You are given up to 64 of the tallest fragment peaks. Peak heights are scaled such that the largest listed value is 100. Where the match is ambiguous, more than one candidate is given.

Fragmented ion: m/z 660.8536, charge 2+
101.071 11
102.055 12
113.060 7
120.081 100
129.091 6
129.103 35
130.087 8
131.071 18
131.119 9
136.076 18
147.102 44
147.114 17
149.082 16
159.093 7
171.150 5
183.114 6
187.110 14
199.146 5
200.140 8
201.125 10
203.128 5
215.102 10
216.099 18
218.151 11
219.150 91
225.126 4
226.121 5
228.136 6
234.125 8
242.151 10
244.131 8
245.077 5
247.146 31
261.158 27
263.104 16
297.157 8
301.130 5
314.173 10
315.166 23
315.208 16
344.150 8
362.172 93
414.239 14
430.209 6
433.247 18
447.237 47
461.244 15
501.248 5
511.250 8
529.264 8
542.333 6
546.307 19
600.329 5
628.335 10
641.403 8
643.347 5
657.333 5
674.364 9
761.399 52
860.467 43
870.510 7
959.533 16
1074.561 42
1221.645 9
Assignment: VFDVVSQVWNK (0.99)
Modified residues: none
Molecular formula: C62H93N15O17
Calculated monoisotopic mass: 1319.6874 Da
Precursor error: +4.0 ppm
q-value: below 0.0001
Protein: DNA-directed RNA polymerase, mitochondrial (RPO41, P13433)
Protein positions: 740-750
Species: Saccharomyces cerevisiae
Precursor neutral mass: 1319.693 Da
Residues the ladder does not order: none
Annotated peaks: 101.071 = imm. Q, 120.081 = imm. F, 129.103 = y1-H2O, 130.087 = y1-NH3, 147.114 = y1, 159.093 = imm. W, 171.150 = int. VV-CO, 187.110 = int. VS, 199.146 = int. VV, 200.140 = int. QV-CO, 215.102 = int. DV, 216.099 = int. SQ, 219.150 = a2, 228.136 = int. QV, 244.131 = y2-NH3, 247.146 = b2, 261.158 = y2, 263.104 = int. FD, 297.157 = int. VSQ-H2O, 301.130 = int. WN, 314.173 = int. DVV, 315.166 = int. VSQ, 362.172 = b3, 414.239 = int. VVSQ, 430.209 = y3-NH3, 433.247 = a4, 447.237 = y3, 461.244 = b4, 501.248 = int. SQVW, 546.307 = y4, 657.333 = y5-NH3, 674.364 = y5, 761.399 = y6, 860.467 = y7, 959.533 = y8, 1074.561 = y9, 1221.645 = y10

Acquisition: The sample was taken from Saccharomyces cerevisiae. Conditions of this sample: material: mitochondria; genotype: fmp40 deletion; method: Orbitrap Exploris 480, DDA positive mode. enzyme=trypsin. Acquired with HCD fragmentation.